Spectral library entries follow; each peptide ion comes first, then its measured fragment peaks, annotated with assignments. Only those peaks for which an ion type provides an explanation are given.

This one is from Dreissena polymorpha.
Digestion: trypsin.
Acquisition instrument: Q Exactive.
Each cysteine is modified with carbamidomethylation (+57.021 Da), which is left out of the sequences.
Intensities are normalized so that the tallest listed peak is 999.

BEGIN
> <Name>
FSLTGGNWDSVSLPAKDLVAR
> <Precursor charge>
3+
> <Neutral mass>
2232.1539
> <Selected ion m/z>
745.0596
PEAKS
mz=159.092, rel_int=503, label=Imm-W
mz=173.128, rel_int=130, label=internal SL-28
mz=175.119, rel_int=113, label=y1
mz=187.144, rel_int=125, label=internal LT-28
mz=197.129, rel_int=53, label=internal LT-18
mz=201.123, rel_int=124, label=internal SL
mz=207.113, rel_int=210, label=a2
mz=215.139, rel_int=105, label=internal LT
mz=217.098, rel_int=96, label=b2-18
mz=229.092, rel_int=57, label=internal GGN
mz=235.107, rel_int=245, label=b2
mz=330.140, rel_int=47, label=internal TGGN
mz=330.181, rel_int=135, label=b3-18
mz=435.265, rel_int=128, label=y8^2+
mz=449.239, rel_int=53, label=b4
mz=458.308, rel_int=151, label=y4
mz=573.340, rel_int=108, label=y5
mz=628.377, rel_int=95, label=y12^2+
mz=685.886, rel_int=66, label=y13^2+
mz=701.427, rel_int=49, label=y6
mz=772.464, rel_int=50, label=y7
mz=778.924, rel_int=66, label=y14^2+
mz=852.486, rel_int=45, label=y8-17
mz=864.453, rel_int=46, label=y16^2+
mz=864.958, rel_int=58, label=y16^2+ M+1
mz=869.521, rel_int=999, label=y8
mz=884.450, rel_int=48, label=y17-17^2+
mz=892.966, rel_int=140, label=y17^2+
mz=943.493, rel_int=191, label=y18^2+
mz=982.613, rel_int=142, label=y9
mz=1069.636, rel_int=555, label=y10
mz=1168.708, rel_int=132, label=y11
mz=1255.739, rel_int=216, label=y12
mz=1370.761, rel_int=158, label=y13
END
Confidence: very strong, 99%

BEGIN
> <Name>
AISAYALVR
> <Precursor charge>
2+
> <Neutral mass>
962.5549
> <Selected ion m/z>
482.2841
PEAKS
mz=72.081, rel_int=73, label=Imm-V
mz=86.097, rel_int=999, label=Imm-L/I
mz=112.087, rel_int=17, label=Imm-R-17
mz=131.081, rel_int=58, label=internal SA-28
mz=136.076, rel_int=111, label=Imm-Y
mz=157.133, rel_int=892, label=a2
mz=158.092, rel_int=33, label=y1-17
mz=159.076, rel_int=34, label=internal SA
mz=175.119, rel_int=210, label=y1
mz=185.128, rel_int=223, label=b2
mz=201.123, rel_int=13, label=internal IS
mz=213.162, rel_int=17, label=internal LV
mz=235.107, rel_int=37, label=internal AY
mz=254.149, rel_int=49, label=b3-18
mz=257.160, rel_int=19, label=y2-17
mz=272.159, rel_int=18, label=b3
mz=274.186, rel_int=38, label=y2
mz=306.145, rel_int=15, label=internal AYA
mz=322.138, rel_int=56, label=internal SAY
mz=325.187, rel_int=19, label=b4-18
mz=348.190, rel_int=12, label=internal YAL
mz=370.244, rel_int=16, label=y3-17
mz=387.270, rel_int=52, label=y3
mz=393.176, rel_int=67, label=internal SAYA
mz=441.281, rel_int=11, label=y4-17
mz=458.308, rel_int=124, label=y4
mz=506.257, rel_int=39, label=b5
mz=621.371, rel_int=205, label=y5
mz=692.408, rel_int=111, label=y6
mz=779.440, rel_int=712, label=y7
END
Confidence: very strong, 99%